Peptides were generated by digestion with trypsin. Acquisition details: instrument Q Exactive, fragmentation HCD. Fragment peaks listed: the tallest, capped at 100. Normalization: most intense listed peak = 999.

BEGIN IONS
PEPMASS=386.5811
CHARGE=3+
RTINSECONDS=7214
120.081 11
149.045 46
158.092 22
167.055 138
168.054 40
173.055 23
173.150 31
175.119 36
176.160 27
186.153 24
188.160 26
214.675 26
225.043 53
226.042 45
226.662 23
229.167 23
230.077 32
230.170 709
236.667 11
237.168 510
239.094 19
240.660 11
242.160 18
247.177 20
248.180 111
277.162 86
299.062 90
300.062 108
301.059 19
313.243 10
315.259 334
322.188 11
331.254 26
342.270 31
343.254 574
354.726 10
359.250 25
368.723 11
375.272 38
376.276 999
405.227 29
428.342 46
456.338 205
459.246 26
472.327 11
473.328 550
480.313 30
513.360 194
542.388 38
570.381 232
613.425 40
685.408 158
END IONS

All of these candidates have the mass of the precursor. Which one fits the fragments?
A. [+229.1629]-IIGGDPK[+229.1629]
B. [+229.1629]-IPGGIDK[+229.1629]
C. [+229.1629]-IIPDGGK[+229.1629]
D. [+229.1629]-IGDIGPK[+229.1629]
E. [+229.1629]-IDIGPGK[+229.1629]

Choice A ([+229.1629]-IIGGDPK[+229.1629]).

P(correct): 0.99
Fragment assignments: 376.276 [y1], 473.328 [y2], 237.168 [y2^2], 343.254 [b1], 456.338 [b2], 513.360 [b3], 570.381 [b4], 685.408 [b5], 359.250 [y1-NH3], 315.259 [a1], 428.342 [a2], 542.388 [a4], 173.055 [int GD], 230.077 [int GGD], 230.170 [tag ion]